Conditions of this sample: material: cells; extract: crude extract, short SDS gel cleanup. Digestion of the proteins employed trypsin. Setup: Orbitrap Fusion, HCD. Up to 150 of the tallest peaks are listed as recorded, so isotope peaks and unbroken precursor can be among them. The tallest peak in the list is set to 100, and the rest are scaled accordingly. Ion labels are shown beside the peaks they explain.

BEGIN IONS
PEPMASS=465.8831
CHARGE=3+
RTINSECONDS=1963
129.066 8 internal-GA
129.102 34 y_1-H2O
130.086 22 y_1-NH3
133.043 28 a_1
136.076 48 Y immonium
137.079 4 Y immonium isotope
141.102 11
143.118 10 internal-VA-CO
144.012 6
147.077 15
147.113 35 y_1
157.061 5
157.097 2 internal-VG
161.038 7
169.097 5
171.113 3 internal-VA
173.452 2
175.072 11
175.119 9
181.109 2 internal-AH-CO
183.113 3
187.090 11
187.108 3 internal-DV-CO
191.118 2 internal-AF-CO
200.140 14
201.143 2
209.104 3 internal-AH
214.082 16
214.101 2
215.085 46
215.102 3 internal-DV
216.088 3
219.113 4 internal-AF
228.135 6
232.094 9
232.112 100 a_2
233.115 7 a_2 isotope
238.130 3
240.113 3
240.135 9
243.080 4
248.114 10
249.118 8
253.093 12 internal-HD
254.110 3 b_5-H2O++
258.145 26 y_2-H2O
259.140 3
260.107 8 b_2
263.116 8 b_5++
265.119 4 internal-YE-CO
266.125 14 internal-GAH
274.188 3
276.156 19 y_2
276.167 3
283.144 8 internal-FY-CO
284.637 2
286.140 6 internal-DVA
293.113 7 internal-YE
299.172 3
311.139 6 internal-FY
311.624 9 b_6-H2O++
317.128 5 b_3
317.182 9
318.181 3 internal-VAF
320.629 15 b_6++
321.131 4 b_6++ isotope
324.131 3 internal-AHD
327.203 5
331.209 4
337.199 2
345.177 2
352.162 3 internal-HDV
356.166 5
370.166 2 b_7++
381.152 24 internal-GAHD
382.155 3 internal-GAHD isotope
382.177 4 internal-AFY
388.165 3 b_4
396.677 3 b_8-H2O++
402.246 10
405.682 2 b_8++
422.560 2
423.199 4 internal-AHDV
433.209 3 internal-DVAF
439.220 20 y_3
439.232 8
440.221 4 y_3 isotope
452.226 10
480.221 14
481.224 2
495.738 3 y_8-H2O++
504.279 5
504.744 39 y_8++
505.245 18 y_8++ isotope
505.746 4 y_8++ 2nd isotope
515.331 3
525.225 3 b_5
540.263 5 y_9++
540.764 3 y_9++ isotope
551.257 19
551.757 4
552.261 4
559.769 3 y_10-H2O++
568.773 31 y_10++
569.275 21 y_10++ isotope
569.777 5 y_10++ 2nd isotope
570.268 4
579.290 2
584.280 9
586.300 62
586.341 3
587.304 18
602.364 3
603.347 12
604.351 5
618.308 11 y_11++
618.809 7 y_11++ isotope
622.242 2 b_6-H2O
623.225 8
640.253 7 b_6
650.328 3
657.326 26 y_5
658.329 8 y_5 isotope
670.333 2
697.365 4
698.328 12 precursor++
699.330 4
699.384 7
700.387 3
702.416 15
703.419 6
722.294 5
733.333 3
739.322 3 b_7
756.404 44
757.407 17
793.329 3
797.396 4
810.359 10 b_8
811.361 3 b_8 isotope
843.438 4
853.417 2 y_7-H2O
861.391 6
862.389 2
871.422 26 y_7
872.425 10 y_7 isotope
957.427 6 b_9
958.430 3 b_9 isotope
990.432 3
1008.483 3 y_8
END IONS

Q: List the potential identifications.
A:
* C(+57.02)VGAHDVAFYEK	99%
Another precursor seems to contribute: NLVVTEVR, charge 2, m/z 465.27; its peaks: y_1 at 175.119, b_2 at 228.135, y_2 at 274.188, b_3 at 327.203, y_4 at 504.279, y_5 at 603.347, y_6 at 702.416